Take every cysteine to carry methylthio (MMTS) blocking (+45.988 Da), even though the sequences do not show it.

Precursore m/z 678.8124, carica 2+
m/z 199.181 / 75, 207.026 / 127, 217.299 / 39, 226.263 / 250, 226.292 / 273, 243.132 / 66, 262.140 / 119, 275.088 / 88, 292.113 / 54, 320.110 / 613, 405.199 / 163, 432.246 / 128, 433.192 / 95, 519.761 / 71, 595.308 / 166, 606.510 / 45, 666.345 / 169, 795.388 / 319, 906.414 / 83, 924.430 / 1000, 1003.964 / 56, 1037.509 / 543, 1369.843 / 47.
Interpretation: CGLIEEAYGLDK (confidence 99%)
Modified residues: only the fixed ones
Formula: C58H93N13O20S2
Precursor error: +0.1 ppm
Explained intensity: 79%
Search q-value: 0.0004
Protein: Importin subunit alpha-7 (KPNA6, O60684)
Protein positions: 467-478
Observed mass: 1355.610 Da
Labelled peaks: y2 (262.140); y4 (432.246); y5 (595.308); y6 (666.345); y7 (795.388); y8 (924.430); y9 (1037.509); b2 (207.026); b3 (320.110); b4 (433.192); y8-H2O (906.414); a3 (292.113); a4 (405.199); int(IE) (243.132)

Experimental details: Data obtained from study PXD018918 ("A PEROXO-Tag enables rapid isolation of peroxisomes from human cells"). Origin (species): Homo sapiens. The study introduces a peroxisome-targeted 3XHA epitope tag (PEROXO-Tag) and an anti-HA immunoprecipitation workflow for rapid isolation of peroxisomes from HEK293T cells, characterised by proteomics. Recorded for this sample: strain: HEK293T; material: whole-cell lysate; extract: none (whole-cell digest); pool: Control-PEROXO and HA-PEROXO cells combined, high pH fractionated. Proteins were subjected to digestion with trypsin. MS instrument: Q Exactive HF-X.